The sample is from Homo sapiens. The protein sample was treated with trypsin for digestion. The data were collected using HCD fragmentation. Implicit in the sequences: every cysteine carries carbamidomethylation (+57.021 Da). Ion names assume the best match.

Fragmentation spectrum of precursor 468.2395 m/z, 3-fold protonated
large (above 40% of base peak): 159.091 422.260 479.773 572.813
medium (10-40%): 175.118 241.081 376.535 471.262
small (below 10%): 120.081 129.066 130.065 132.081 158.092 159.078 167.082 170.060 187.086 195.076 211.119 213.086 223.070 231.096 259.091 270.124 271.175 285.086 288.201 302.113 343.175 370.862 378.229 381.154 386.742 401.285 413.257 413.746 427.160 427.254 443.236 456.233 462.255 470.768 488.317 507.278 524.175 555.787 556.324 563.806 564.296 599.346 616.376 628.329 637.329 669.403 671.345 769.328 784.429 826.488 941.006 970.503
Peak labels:
158.09,y1-NH3+
159.09,W immonium
175.12,y1+
231.10,a2+
241.08,b2-H2O+
259.09,b2+
271.18,y2-NH3+
288.20,y2+
302.11,int(WD)
378.23,y6-NH3++
386.74,y6++
401.29,y3+
413.26,y7-H2O++
413.75,y7-NH3++
422.26,y7++
427.16,b3-H2O+
443.24,int(ARQS)
470.77,y8-H2O++
471.26,y8-NH3++
479.77,y8++
488.32,y4+
563.81,y9-H2O++
564.30,y9-NH3++
572.81,y9++
599.35,y5-NH3+
616.38,y5+
628.33,y10-H2O++
637.33,y10++
769.33,b6-H2O+
826.49,y7-NH3+
Interpretation: EEWDARQSIIR [firm, 99%]
Formula: C60H95N19O20 | Calculated monoisotopic mass: 1401.7001 Da | Mass error: -2.4 ppm | Bond coverage: 10 of 10 | Observed mass: 1401.697 Da